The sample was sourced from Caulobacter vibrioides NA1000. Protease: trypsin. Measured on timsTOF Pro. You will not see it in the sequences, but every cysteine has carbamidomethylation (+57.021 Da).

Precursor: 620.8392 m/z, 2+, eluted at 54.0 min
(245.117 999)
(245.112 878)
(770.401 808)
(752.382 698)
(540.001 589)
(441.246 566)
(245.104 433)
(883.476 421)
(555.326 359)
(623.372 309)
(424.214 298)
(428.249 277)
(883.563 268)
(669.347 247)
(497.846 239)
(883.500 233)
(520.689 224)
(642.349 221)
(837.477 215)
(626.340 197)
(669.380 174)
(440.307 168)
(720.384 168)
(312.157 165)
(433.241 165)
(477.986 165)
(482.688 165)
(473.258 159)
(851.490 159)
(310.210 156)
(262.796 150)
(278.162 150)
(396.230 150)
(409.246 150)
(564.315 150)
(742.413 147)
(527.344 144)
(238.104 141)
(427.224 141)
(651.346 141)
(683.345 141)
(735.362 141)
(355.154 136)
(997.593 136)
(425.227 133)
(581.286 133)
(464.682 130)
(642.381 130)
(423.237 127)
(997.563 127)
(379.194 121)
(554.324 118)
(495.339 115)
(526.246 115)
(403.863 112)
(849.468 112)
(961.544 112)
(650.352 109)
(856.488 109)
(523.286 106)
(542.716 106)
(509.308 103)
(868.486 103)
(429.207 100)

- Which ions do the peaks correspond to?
  y2 +PE: 245.112
b4: 441.246
b5 +L: 554.324
b6 +D: 669.347
b7 +T: 770.401
b8 +L: 883.500
b4-H2O: 423.237
b4-NH3: 424.214
b6-H2O: 651.346
b7-H2O: 752.382

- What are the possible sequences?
  1. QQALLDTLLPE [99%]